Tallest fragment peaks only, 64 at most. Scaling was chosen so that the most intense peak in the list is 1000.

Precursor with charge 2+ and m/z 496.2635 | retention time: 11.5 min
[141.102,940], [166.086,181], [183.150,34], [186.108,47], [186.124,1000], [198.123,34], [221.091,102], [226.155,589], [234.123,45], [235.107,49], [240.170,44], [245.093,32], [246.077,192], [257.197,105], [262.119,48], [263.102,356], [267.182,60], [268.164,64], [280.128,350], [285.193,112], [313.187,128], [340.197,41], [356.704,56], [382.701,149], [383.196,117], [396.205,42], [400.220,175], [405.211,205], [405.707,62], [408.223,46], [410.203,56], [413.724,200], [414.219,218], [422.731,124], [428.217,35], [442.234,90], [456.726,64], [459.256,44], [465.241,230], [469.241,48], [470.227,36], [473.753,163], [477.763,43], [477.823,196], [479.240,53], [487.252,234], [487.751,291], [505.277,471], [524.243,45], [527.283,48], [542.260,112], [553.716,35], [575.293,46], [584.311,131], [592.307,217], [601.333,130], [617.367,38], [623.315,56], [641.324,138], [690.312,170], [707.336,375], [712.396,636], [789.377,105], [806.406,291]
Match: (+57.02)-KVDSPKNF
Estimated probability: 0.80
Alternatives: K(+57.02)VDSPKNF, probability 0.10
Protein match: ADAMTS-like protein 2 (Adamtsl2, Q7TSK7)
Protein positions: 270-277
Protein's organism: Mus musculus
Measured neutral mass: 990.512 Da
Ions assigned for the leading candidate:
- y1+, 166.086
- y2+, 280.128
- y3+, 408.223
- y4+, 505.277
- y5+, 592.307
- y6+, 707.336
- y7+, 806.406
- b1+, 186.124
- b2+, 285.193
- b3+, 400.220
- b4+, 487.252
- b5+, 584.311
- b6+, 712.396
- b6++, 356.704
- b7++, 413.724
- y2-H2O+, 262.119
- y2-NH3+, 263.102
- y6-NH3+, 690.312
- y7-NH3+, 789.377
- b2-H2O+, 267.182
- b2-NH3+, 268.164
- b3-NH3+, 383.196
- b4-H2O+, 469.241
- b4-NH3+, 470.227
- b7-NH3++, 405.211
- a2+, 257.197
- a4+, 459.256
- parent-NH3++, 487.751
- PK internal, 226.155
- SPK internal, 313.187
- PKN internal, 340.197
- DSPK internal, 428.217

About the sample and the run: Organism(s): Mus musculus. Recorded for this sample: strain: HEK293T (expression host); material: purified recombinant ADAMTSL2-Myc-6xHis protein. Protein digestion was performed with chymotrypsin. The mass spectrometer used was Q Exactive, with HCD as the fragmentation method.